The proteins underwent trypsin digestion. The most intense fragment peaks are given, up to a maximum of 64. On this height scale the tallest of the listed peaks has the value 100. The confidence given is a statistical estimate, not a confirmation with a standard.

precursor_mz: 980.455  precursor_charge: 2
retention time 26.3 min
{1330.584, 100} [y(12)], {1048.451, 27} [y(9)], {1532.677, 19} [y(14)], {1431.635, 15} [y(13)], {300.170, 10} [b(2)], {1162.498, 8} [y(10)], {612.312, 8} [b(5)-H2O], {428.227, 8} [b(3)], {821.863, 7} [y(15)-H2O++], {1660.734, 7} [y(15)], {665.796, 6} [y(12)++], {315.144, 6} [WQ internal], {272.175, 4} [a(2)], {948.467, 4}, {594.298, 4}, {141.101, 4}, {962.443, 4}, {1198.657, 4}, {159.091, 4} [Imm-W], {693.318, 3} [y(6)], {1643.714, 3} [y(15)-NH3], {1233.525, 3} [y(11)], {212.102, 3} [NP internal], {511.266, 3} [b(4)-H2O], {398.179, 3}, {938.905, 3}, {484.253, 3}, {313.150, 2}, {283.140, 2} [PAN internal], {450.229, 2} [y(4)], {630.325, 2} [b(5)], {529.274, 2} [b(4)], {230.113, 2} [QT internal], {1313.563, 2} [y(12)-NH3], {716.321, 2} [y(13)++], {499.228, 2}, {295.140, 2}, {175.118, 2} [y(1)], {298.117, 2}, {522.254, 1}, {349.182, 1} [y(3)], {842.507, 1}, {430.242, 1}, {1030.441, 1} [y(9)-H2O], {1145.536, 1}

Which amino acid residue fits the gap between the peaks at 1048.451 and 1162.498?
The gap equals 114.047 and corresponds to asparagine (N), which has a residue mass of 114.043.

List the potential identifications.
1) IWQTTPANPEENETSSR - 0.99

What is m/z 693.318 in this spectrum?
m/z 693.318 is y(6): the last 6 residues (NETSSR), charge 1+.